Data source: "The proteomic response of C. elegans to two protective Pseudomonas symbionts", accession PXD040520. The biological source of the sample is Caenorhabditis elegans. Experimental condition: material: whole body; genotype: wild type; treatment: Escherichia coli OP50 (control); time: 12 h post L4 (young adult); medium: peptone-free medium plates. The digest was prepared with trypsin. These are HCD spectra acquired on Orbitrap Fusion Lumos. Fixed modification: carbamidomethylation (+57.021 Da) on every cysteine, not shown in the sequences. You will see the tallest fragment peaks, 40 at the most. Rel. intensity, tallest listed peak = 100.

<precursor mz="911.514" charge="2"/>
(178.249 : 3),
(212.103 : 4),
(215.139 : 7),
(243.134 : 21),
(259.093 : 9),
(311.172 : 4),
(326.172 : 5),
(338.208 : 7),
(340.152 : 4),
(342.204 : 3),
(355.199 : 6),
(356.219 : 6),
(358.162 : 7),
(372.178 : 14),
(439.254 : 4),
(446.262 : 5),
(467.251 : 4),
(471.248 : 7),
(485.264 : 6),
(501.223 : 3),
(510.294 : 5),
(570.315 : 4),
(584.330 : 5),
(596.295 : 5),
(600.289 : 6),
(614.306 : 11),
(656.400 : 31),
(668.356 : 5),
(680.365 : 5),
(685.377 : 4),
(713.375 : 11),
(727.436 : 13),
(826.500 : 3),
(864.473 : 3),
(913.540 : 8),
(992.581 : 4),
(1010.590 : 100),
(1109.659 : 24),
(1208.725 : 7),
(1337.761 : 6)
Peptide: ELLEEVVPSVAPIDLAK
Confidence: 99%
PTMs: none
Calculated monoisotopic mass: 1821.0135 Da
Intensity explained: 89%
Organism: Caenorhabditis elegans
Observed mass: 1821.013 Da
Order taken from the database: E1-L2, P12-I13, D14-K17
Fragment annotation: 215.139 [a2], 243.134 [b2], 259.093 [internal-EE], 326.172 [internal-PID], 338.208 [b3-H2O], 340.152 [internal-EEV-H2O], 342.204 [internal-IDL], 355.199 [internal-PSVA], 356.219 [b3], 358.162 [internal-EEV], 372.178 [internal-LEE], 439.254 [internal-PIDL], 446.262 [y4], 467.251 [b4-H2O], 471.248 [internal-LEEV], 485.264 [b4], 510.294 [internal-PIDLA], 596.295 [b5-H2O], 614.306 [b5], 656.400 [y6], 685.377 [a6], 713.375 [b6], 727.436 [y7], 826.500 [y8], 913.540 [y9], 992.581 [y10-H2O], 1010.590 [y10], 1109.659 [y11], 1208.725 [y12], 1337.761 [y13]